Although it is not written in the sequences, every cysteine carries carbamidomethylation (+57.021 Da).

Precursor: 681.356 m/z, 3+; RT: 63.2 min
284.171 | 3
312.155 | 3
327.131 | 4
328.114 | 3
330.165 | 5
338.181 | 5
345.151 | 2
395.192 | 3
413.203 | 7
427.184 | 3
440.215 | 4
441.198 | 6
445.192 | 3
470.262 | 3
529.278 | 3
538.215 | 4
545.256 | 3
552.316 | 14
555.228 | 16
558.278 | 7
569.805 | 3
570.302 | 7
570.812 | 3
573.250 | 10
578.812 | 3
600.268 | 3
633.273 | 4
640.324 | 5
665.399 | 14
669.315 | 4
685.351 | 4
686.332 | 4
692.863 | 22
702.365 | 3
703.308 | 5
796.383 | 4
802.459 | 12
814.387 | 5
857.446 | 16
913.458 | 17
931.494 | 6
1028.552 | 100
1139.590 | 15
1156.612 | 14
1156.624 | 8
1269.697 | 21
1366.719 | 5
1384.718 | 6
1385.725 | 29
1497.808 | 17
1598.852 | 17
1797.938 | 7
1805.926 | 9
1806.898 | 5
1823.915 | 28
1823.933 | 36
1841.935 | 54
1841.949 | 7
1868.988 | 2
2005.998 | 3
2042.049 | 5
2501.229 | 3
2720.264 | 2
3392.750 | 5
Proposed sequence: TVQDTIDLQPEHITLYR
ID confidence: 99%
PTMs: none
Formula: C90H144N24O30
Cleavages seen: 13 of 16
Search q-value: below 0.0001
Fragment ions:
  312.155 b3-NH3
  330.165 DTI internal
  338.181 y2
  427.184 b4-NH3
  445.192 DTID internal
  470.262 IDLQ internal
  545.256 b5
  552.316 y4
  569.805 y9-H2O 2+
  570.302 y9-NH3 2+
  578.812 y9 2+
  640.324 b6-H2O
  665.399 y5
  692.863 y11 2+
  802.459 y6
  857.446 y14 2+
  931.494 y7
  1028.552 y8
  1139.590 y9-NH3
  1156.612 y9
  1269.697 y10
  1366.719 y11-H2O
  1384.718 y11
  1497.808 y12
  1598.852 y13
  1823.933 y15-H2O
  1841.935 y15
  2042.049 parent

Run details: Sample organism: Adineta vaga. Experimental condition: material: whole animal soluble protein extract. Digestion of the proteins employed trypsin. Which instrument? timsTOF Pro.